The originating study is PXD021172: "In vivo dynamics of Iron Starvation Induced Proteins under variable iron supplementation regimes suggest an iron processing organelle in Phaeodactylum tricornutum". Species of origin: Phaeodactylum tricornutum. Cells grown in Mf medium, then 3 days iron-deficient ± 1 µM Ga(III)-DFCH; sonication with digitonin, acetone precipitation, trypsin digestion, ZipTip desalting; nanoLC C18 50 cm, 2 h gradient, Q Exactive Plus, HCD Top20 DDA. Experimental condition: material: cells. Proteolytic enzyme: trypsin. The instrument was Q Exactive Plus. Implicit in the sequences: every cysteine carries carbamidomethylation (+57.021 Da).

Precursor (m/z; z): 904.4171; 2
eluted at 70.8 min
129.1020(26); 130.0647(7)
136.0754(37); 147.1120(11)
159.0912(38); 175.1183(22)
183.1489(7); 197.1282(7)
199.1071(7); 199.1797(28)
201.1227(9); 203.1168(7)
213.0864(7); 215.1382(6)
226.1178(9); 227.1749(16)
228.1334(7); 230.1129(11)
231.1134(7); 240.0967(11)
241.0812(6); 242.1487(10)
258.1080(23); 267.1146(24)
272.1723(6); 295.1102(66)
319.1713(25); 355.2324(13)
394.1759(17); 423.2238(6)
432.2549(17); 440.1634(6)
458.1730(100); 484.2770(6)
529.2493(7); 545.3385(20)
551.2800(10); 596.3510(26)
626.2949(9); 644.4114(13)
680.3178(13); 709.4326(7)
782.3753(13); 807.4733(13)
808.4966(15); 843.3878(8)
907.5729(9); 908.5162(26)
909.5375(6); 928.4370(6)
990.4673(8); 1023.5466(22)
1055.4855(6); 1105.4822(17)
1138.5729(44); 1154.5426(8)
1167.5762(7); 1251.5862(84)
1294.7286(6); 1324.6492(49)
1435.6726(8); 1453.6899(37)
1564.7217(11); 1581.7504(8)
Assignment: M(+15.99)FYVPPEVQEYFDK, probability 99%
Modifications: oxidation on M1; Elemental formula: C86H118N16O25S; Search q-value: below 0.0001; Species: Phaeodactylum tricornutum; Precursor neutral mass: 1806.820 Da
Annotated peaks:
y1	147.1120
y7	928.4370
y8²⁺	529.2493
y9	1154.5426
y10	1251.5862
y10²⁺	626.2949
b2	295.1102
b3	458.1730
y1-H2O	129.1020
b2-CH4SO	231.1134
b3-CH4SO	394.1759
b3-H2O	440.1634
a2	267.1146
int. VPPE	423.2238
int. PPEVQ	551.2800
int. PPEVQE	680.3178
Imm-Y	136.0754
Looks chimeric with: LLQEWDDTYVLLGSR (2+, m/z 904.47): y1 175.1183, b2 227.1749, y3 319.1713, b3 355.2324, y4 432.2549, b4 484.2770, y5 545.3385, y6 644.4114, y7 807.4733, y8 908.5162, y9 1023.5466, y10 1138.5729, y11 1324.6492, y12 1453.6899, y13 1581.7504